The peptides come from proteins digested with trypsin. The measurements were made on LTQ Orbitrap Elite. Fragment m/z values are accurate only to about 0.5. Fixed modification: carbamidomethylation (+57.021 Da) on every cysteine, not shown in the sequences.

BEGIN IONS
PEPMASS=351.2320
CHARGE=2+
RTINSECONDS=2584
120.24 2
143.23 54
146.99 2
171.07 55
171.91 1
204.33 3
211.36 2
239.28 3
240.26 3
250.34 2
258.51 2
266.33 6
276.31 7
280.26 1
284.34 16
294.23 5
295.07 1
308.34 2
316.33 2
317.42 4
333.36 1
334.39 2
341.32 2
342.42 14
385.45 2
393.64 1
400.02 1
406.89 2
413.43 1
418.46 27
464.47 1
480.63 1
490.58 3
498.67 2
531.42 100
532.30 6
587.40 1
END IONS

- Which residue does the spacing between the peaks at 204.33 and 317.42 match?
  gap=113.09; residue=leucine or isoleucine (L/I); residue mass=113.08

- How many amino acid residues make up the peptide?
  Residue count: 7.

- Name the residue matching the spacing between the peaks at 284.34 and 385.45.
  The gap equals 101.11 and corresponds to threonine (T), which has a residue mass of 101.05.

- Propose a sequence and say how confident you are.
  AVITLGK - very strong

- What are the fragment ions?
  a2 at 143.23, y2 at 204.33, b3 at 284.34, y3 at 317.42, precursor-H2O²⁺ at 342.42, b4 at 385.45, y4 at 418.46, y5 at 531.42, y5+i at 532.30

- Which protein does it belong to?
  StAR-related lipid transfer protein 9 (Stard9, Q80TF6), residues 543 to 549.

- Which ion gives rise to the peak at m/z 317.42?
  The ion observed at m/z 317.42 is y3. It represents the last 3 residues (LGK), charge 1+.

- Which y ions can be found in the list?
  y2, y3, y4 and y5.

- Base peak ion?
  Ion y5 is the peak at m/z 531.42: the last 5 residues (ITLGK), charge 1+.